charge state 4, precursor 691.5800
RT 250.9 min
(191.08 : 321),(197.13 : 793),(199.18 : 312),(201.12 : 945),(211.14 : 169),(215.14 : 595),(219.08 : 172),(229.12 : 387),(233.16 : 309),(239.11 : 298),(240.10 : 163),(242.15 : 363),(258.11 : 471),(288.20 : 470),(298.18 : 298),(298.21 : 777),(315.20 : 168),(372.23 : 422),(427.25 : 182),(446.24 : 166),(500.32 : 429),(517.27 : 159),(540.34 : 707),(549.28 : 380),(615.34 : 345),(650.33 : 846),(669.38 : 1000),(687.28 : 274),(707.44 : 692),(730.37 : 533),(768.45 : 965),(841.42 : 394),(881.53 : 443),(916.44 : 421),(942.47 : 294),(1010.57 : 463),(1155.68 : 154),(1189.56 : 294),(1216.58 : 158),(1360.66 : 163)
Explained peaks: y3 +PAK 315.20 | y4 +G 372.23 | y5 +K 500.32 | y6 +D 615.34 | y7 +D 730.37 | y8 +W 916.44 | y10 +C[Carbamidomethyl]L 1189.56 | y2-17 201.12 | y3-17 298.18 | y5-17(2+) 242.15 | b2-18 239.11 | b2-17 240.10 | b5-18 687.28
Putative peptide: QQWFDLFSDVHAVC[Carbamidomethyl]LWDDKGPAK selected as M+1
ID confidence: highly likely
Molecular formula: C127H180N32O36S; Calculated mass: 2761.2959 Da; Intensity explained: 29%; Protein: Cullin-5 (CUL5, Q93034); Residues: 38-60; Protein's organism: Homo sapiens; Residues whose order the peaks leave open: Q1-V13, C14-L15, P21-K23

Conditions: The analysed material came from Homo sapiens. The sample: material: eutopic endometrial stromal cells; method: SILAC spike-in standard, Q Exactive LC-MS/MS. Digested with trypsin. Ion dissociation was performed by HCD.